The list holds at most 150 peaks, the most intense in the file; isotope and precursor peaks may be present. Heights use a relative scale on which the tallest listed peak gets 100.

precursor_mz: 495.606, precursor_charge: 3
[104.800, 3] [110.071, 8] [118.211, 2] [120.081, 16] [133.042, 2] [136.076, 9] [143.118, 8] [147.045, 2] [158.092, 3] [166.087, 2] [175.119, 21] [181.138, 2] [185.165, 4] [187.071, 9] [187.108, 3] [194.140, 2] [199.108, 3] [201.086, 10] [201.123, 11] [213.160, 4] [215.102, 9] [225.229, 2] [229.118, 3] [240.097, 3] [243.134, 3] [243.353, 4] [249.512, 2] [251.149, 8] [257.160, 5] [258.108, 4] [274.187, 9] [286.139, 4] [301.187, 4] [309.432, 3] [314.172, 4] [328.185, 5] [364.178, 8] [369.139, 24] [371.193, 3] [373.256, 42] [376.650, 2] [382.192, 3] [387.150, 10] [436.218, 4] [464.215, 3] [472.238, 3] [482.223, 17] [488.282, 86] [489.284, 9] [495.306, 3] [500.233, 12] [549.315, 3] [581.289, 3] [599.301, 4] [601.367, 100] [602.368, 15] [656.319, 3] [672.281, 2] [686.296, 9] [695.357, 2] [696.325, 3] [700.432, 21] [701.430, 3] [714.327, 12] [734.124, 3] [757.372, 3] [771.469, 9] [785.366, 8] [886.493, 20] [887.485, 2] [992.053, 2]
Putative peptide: EGAELVDAVLDVVR
Match probability: 0.99
Peak assignments: y1 at 175.119 | y2 at 274.187 | y3 at 373.256 | y4 at 488.282 | y5 at 601.367 | y5^2+ at 301.187 | y6 at 700.432 | y7 at 771.469 | y8 at 886.493 | b2 at 187.071 | b3 at 258.108 | b4 at 387.150 | b5 at 500.233 | b6 at 599.301 | b7 at 714.327 | b8 at 785.366 | y1-17 at 158.092 | y2-17 at 257.160 | b3-18 at 240.097 | b4-18 at 369.139 | b5-18 at 482.223 | b6-18 at 581.289 | b7-18 at 696.325 | a5 at 472.238 | a8 at 757.372 | internal LV-28 at 185.165 | internal VD-28 at 187.108 | internal AE at 201.086 | internal LD-28 at 201.123 | internal LV at 213.160 | internal VD at 215.102 | internal LD at 229.118 | internal EL at 243.134 | internal VDA at 286.139 | internal AEL at 314.172 | internal LVD at 328.185 | internal GAEL at 371.193 | y4 iso1 at 489.284 | y5 iso1 at 602.368 | y6 iso1 at 701.430

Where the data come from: Sample from Homo sapiens. Experimental condition: strain: HCA2-hTert; material: primary fibroblasts; genotype: wild type; treatment: heavy SILAC labeling (13C6 Arg, 13C6 Lys); time: 4 days of labeling; medium: SILAC MEM with 15% dialyzed FBS; setting: confluent quiescent culture; fraction: 4. The data were collected using HCD fragmentation.